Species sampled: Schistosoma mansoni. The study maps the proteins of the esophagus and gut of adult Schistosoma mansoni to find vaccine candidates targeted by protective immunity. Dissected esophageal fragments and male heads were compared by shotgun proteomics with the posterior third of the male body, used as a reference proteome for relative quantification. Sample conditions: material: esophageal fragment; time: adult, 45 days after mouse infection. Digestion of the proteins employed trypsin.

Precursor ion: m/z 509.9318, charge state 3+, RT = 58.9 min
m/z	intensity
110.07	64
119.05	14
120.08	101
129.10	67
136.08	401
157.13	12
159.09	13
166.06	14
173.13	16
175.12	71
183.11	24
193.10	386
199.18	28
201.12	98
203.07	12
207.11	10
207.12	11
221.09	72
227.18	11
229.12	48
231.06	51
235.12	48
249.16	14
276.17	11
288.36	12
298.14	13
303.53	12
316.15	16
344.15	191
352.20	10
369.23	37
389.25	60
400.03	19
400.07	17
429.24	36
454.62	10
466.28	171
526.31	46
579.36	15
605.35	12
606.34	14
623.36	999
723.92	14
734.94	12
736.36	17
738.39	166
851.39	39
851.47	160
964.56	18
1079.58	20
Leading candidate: GYIDDIIDPHLTR - secure
Modifications: none
Molecular formula: C68H106N18O22
Monoisotopic mass: 1526.7729 Da
Cleavages seen: 10 of 12
Precursor neutral mass: 1526.774 Da
Order not shown by the fragments: G1-Y2, I3-D4
Interpreted peaks:
623.36  y5
136.08  Y immonium
193.10  a2
344.15  int IDD
738.39  y6
851.47  y7
201.12  int ID-CO
221.09  b2
175.12  y1
110.07  H immonium
389.25  y3
231.06  int DD
235.12  int PH
229.12  int ID
526.31  y4
199.18  int II-CO
1079.58  y9
964.56  y8
606.34  y5-NH3
203.07  int DD-CO
605.35  y5-H2O
207.12  int PH-CO
276.17  y2
227.18  int II
352.20  int HLT